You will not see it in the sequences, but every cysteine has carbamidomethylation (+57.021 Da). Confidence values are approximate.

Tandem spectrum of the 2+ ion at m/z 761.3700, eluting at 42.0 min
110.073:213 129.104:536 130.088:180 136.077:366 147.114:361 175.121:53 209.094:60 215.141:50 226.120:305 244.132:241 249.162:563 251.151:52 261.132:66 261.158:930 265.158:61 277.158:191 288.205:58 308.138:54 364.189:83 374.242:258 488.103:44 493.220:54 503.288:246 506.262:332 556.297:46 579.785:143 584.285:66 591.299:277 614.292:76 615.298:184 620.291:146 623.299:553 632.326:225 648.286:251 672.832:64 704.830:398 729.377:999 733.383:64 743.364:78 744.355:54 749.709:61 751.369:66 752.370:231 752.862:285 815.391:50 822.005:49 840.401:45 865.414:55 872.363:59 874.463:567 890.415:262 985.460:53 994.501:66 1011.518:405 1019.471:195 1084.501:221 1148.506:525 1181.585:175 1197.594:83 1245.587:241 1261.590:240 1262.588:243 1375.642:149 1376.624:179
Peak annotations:
  147.11 y1
  261.16 y2
  374.24 y3
  503.29 y4
  632.33 y5
  874.46 y7
  1011.52 y8
  506.26 y8²⁺
  579.79 y9²⁺
  1245.59 y10
  623.30 y10²⁺
  704.83 y11²⁺
  277.16 b2
  364.19 b3
  648.29 b5
  890.42 b7
  1019.47 b8
  1148.51 b9
  1261.59 b10
  1375.64 b11
  129.10 y1-H2O
  130.09 y1-NH3
  244.13 y2-NH3
  615.30 y5-NH3
  744.36 y6-NH3
  994.50 y8-NH3
  1181.59 y10-CH4SO
  591.30 y10-CH4SO²⁺
  614.29 y10-H2O²⁺
  672.83 y11-CH4SO²⁺
  493.22 b4-H2O
  584.29 b5-CH4SO
  743.36 b6-H2O
  1084.50 b9-CH4SO
  1197.59 b10-CH4SO
  249.16 a2
  620.29 a5
  729.38 parent-CH4SO²⁺
  752.37 parent-H2O²⁺
  752.86 parent-NH3²⁺
  251.15 internal HL
  110.07 immonium H
  136.08 immonium Y
  1262.59 b10 M+1
Sequences that fit:
* LYSM[Oxidation]HLEEEINK (firm, 99%)
Modified residues: oxidation on M4; Elemental formula: C66H104N16O23S; Calculated monoisotopic mass: 1520.7181 Da; Error: +4.8 ppm; Intensity explained: 89%; Protein: Peptide chain release factor 1-like, mitochondrial (MTRF1L, Q9UGC7); Protein positions: 295-306; Measured neutral mass: 1520.725 Da; Residues whose order the peaks leave open: L6-E7

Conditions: Organism(s): Homo sapiens. Protease: trypsin. Acquired with HCD fragmentation.